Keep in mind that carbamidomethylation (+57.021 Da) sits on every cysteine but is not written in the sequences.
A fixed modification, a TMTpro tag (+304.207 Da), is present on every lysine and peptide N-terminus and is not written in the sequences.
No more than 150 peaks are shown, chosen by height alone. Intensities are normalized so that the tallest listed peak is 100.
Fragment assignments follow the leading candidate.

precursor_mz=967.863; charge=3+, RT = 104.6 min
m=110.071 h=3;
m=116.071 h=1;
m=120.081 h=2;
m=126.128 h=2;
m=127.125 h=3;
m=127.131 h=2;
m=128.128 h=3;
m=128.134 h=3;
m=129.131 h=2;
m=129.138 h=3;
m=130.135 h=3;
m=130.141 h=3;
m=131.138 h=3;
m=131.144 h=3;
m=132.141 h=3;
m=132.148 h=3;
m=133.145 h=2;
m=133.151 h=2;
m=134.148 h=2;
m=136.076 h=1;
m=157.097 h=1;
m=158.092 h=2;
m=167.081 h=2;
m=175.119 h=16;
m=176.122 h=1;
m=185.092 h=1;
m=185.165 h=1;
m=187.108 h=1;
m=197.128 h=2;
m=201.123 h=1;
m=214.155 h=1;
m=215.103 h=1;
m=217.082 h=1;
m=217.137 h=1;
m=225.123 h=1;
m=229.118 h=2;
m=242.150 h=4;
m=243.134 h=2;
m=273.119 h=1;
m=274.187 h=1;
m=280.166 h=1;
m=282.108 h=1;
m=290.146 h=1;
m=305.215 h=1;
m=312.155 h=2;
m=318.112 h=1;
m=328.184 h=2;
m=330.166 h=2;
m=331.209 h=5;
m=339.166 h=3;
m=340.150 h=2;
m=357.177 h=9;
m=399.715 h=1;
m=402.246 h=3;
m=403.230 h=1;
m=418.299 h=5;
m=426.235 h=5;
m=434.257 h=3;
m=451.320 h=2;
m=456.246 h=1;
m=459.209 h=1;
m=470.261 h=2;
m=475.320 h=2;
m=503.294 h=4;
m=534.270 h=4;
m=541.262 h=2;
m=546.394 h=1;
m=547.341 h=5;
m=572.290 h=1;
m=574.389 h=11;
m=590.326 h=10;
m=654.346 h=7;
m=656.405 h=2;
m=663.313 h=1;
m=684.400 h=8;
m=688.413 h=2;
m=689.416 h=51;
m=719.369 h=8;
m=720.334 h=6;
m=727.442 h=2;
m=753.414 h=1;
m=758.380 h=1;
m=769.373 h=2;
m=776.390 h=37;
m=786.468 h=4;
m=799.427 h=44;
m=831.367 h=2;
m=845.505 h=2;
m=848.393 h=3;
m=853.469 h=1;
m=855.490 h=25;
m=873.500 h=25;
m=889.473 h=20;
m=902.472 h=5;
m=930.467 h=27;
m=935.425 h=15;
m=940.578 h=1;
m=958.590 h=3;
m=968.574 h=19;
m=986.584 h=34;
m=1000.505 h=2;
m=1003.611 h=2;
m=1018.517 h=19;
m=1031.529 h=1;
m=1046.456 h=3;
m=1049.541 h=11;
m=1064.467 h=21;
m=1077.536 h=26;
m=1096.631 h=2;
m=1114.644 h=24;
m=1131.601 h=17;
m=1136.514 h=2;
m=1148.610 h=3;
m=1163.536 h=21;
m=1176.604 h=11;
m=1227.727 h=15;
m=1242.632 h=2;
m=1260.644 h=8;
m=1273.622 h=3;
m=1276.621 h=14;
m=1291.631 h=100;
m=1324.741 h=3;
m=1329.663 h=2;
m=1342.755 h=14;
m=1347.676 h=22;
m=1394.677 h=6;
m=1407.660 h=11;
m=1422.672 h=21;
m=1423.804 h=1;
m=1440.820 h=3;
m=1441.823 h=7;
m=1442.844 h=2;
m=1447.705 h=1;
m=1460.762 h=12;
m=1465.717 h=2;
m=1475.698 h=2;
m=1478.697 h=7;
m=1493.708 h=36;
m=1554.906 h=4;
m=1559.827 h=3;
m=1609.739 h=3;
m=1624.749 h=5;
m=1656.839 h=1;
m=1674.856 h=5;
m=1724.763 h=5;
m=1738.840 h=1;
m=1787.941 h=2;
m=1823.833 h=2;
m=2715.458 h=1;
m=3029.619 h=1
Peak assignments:
m/z 689.416: b(4)
m/z 776.390: y(8)
m/z 986.584: b(7)
m/z 873.500: b(6)
m/z 855.490: b(6)-H2O
m/z 1114.644: b(8)
m/z 1347.676: y(13)
m/z 889.473: y(9)
m/z 1018.517: y(10)
m/z 1131.601: y(11)
m/z 175.119: y(1)
m/z 1227.727: b(9)
m/z 1342.755: b(10)
m/z 1460.762: y(14)
m/z 574.389: b(3)
m/z 590.326: y(6)
m/z 357.177: QID internal
m/z 1260.644: y(12)
m/z 719.369: y(7)
m/z 1441.823: b(11)
m/z 654.346: PSLQID internal
m/z 1674.856: y(16)
m/z 426.235: PSLQ internal
m/z 331.209: y(3)
m/z 418.299: b(1)
m/z 242.150: LQ internal
m/z 1554.906: b(12)
m/z 786.468: b(5)
m/z 503.294: y(5)
m/z 402.246: y(4)
m/z 958.590: a(7)
m/z 128.128: reporter
m/z 131.144: reporter
m/z 129.138: reporter
m/z 127.125: reporter
m/z 130.141: reporter
m/z 1559.827: y(15)
m/z 132.148: reporter
m/z 131.138: reporter
m/z 128.134: reporter
m/z 132.141: reporter
m/z 1324.741: b(10)-H2O
m/z 130.135: reporter
m/z 126.128: reporter
m/z 133.145: reporter
m/z 1329.663: y(13)-H2O
m/z 1096.631: b(8)-H2O
m/z 129.131: reporter
m/z 133.151: reporter
m/z 1000.505: y(10)-H2O
m/z 328.184: IDV internal
m/z 127.131: reporter
m/z 167.081: PS-H2O internal
m/z 475.320: b(2)
m/z 134.148: reporter
m/z 229.118: ID internal
m/z 330.166: LSE internal
m/z 470.261: LQID internal
m/z 845.505: a(6)
m/z 243.134: EL internal
m/z 158.092: y(1)-NH3
m/z 312.155: VDP internal
m/z 1787.941: y(17)
m/z 456.246: QIDV internal
m/z 201.123: SL internal
m/z 217.082: SE internal
m/z 185.092: PS internal
m/z 225.123: EL-H2O internal
m/z 187.108: VD-CO internal
m/z 1423.804: b(11)-H2O
m/z 215.103: VD internal
m/z 546.394: a(3)
m/z 758.380: y(8)-H2O
m/z 214.155: LQ-CO internal
m/z 305.215: whole tag
m/z 176.122: y(1) M+1
m/z 274.187: y(2)
m/z 1656.839: y(16)-H2O
m/z 459.209: SELE internal
m/z 157.097: GV internal
First choice: LGVDPSLQIDVLSELELGESTAGVR
Reliability: secure
Lower-ranked matches: none found
Chemical formula: C120[13C]7H214N30[15N]2O44
Monoisotopic mass: 2900.5667 Da
Intensity explained: 51%
Cleavages seen: 24 of 24
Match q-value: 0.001
Measured neutral mass: 2900.567 Da

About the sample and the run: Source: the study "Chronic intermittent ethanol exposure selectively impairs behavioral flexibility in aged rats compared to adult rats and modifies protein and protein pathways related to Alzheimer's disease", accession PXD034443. The specimen is from Rattus norvegicus. Conditions of this sample: material: hippocampus; time: young adult (8 weeks old at start); tmt mix: ethanol gavage and water gavage rats; fraction: 22. The peptides result from digestion with trypsin. Acquisition instrument: Q Exactive HF.